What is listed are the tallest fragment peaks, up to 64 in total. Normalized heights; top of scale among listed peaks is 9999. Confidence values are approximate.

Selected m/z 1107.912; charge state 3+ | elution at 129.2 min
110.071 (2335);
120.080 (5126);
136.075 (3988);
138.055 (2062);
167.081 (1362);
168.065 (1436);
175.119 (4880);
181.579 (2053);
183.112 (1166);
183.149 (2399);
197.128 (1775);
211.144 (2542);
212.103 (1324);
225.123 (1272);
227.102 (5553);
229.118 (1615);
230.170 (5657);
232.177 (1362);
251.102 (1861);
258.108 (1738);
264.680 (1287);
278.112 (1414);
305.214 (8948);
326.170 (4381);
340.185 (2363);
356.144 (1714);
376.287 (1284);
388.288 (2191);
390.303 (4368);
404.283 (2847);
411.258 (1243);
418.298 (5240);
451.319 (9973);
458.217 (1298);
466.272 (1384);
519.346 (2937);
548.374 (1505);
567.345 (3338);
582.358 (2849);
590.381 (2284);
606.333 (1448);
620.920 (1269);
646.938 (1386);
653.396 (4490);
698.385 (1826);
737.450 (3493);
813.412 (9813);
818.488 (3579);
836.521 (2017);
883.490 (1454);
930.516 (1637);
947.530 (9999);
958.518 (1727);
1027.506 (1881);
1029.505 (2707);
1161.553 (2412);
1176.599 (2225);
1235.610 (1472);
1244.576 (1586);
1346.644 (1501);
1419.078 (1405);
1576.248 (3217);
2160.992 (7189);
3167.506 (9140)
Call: (tmtpro)-VYMDYNATTPLEPEVIQAVTEAMK(tmtpro)
Posterior probability: 90%
Modifications: a TMTpro tag on the N-terminus and a TMTpro tag on K24 | Calculated mass: 3320.7169 Da | Cleavages seen: 9 of 23 | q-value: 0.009 | Source protein: Selenocysteine lyase (Scly, Q9JLI6) | Location: 20-43 | Organism: Mus musculus | Measured neutral mass: 3320.714 Da | Order not fixed by the main ion series: Y5-A7, T8-V19, T20-E21
Explained peaks:
immonium Y	136.075
tag ion	305.214
PEV internal	326.170
PLE internal	340.185
EPE internal	356.144
a1	376.287
b1	404.283
y1	451.319
b2	567.345
y2	582.358
y3	653.396
b3	698.385
b4	813.412
y5	883.490
b7	1161.553

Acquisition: The sample derives from Mus musculus. Experimental condition: material: chondrocytes; extract: total protein (unenriched); fraction: 05. Digestion protease: trypsin. The instrument was Orbitrap Fusion Lumos.